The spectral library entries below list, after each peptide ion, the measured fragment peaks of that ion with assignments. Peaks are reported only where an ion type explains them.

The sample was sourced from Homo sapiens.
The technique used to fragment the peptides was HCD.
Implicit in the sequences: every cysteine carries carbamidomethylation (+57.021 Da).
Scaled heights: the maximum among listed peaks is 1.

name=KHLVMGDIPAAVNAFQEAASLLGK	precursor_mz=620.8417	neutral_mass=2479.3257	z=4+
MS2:
m/z 120.08, intensità 1.00 "immonium F"
m/z 129.10, intensità 0.11 "y1-H2O+"
m/z 141.10, intensità 0.10 "internal PA-CO"
m/z 147.11, intensità 0.06 "y1+"
m/z 169.10, intensità 0.22 "internal PA"
m/z 186.09, intensità 0.06 "internal NA"
m/z 186.12, intensità 0.09 "y2-H2O+"
m/z 204.14, intensità 0.35 "y2+"
m/z 214.12, intensità 0.10 "internal VN"
m/z 240.14, intensità 0.36 "internal PAA"
m/z 251.15, intensità 0.10 "internal HL"
m/z 258.11, intensità 0.11 "internal QE"
m/z 266.16, intensità 0.09 "b2+"
m/z 276.14, intensità 0.12 "internal FQ"
m/z 285.16, intensità 0.11 "internal AVN"
m/z 304.10, intensità 0.10 "internal MGD"
m/z 317.22, intensità 0.32 "y3+"
m/z 339.20, intensità 0.16 "internal PAAV"
m/z 350.22, intensità 0.05 "internal HLV"
m/z 379.25, intensità 0.10 "b3+"
m/z 391.21, intensità 0.22 "b7++"
m/z 430.30, intensità 0.12 "y4+"
m/z 447.75, intensità 0.10 "b8++"
m/z 449.76, intensità 0.16 "y9-H2O++"
m/z 453.25, intensità 0.17 "internal PAAVN"
m/z 478.32, intensità 0.09 "b4+"
m/z 496.28, intensità 0.12 "b9++"
m/z 517.34, intensità 0.29 "y5+"
m/z 524.29, intensità 0.41 "internal PAAVNA"
m/z 531.79, intensità 0.20 "b10++"
m/z 567.31, intensità 0.55 "b11++"
m/z 588.37, intensità 0.36 "y6+"
m/z 609.36, intensità 0.07 "b5+"
m/z 616.85, intensità 0.26 "b12++"
m/z 659.41, intensità 0.45 "y7+"
m/z 673.87, intensità 0.18 "b13++"
m/z 709.39, intensità 0.28 "b14++"
m/z 770.44, intensità 0.08 "y8-H2O+"
m/z 781.41, intensità 0.51 "b7+"
m/z 788.45, intensità 0.52 "y8+"
m/z 793.93, intensità 0.06 "y16++"
m/z 866.50, intensità 0.08 "a8+"
m/z 894.49, intensità 0.53 "b8+"
m/z 899.49, intensità 0.23 "y9-NH3+"
m/z 916.52, intensità 0.30 "y9+"
m/z 1062.58, intensità 0.06 "b10+"
m/z 1063.58, intensità 0.15 "y10+"
m/z 1133.62, intensità 0.13 "b11+"
m/z 1248.66, intensità 0.05 "y12+"
ID confidence: almost certain

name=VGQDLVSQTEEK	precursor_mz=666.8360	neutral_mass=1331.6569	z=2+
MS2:
m/z 101.07, intensità 0.65 "immonium Q"
m/z 102.06, intensità 0.22 "immonium E"
m/z 129.10, intensità 0.60 "a2+"
m/z 130.09, intensità 0.24 "y1-NH3+"
m/z 147.11, intensità 0.45 "y1+"
m/z 157.10, intensità 0.19 "b2+"
m/z 186.09, intensità 0.25 "internal GQ"
m/z 201.12, intensità 0.15 "internal DL-CO"
m/z 213.16, intensità 0.08 "internal LV"
m/z 216.10, intensità 0.13 "internal SQ"
m/z 229.12, intensità 0.18 "internal DL"
m/z 231.10, intensità 0.09 "internal TE"
m/z 244.09, intensità 0.25 "internal QD"
m/z 257.16, intensità 0.08 "a3+"
m/z 258.14, intensità 0.24 "y2-H2O+"
m/z 276.15, intensità 0.24 "y2+"
m/z 285.16, intensità 0.18 "b3+"
m/z 301.11, intensità 0.39 "internal GQD"
m/z 328.19, intensità 0.15 "internal DLV"
m/z 387.19, intensità 0.13 "y3-H2O+"
m/z 400.18, intensità 0.20 "b4+"
m/z 414.20, intensità 0.10 "internal GQDL"
m/z 485.27, intensità 0.12 "a5+"
m/z 506.25, intensità 0.32 "y4+"
m/z 513.27, intensità 0.08 "b5+"
m/z 579.79, intensità 0.09 "y10-H2O++"
m/z 617.28, intensità 0.09 "y5-NH3+"
m/z 634.30, intensità 0.09 "y5+"
m/z 703.32, intensità 0.08 "y6-H2O+"
m/z 721.34, intensità 1.00 "y6+"
m/z 820.40, intensità 0.64 "y7+"
m/z 933.49, intensità 0.30 "y8+"
m/z 1048.52, intensità 0.41 "y9+"
m/z 1233.60, intensità 0.18 "y11+"
ID confidence: almost certain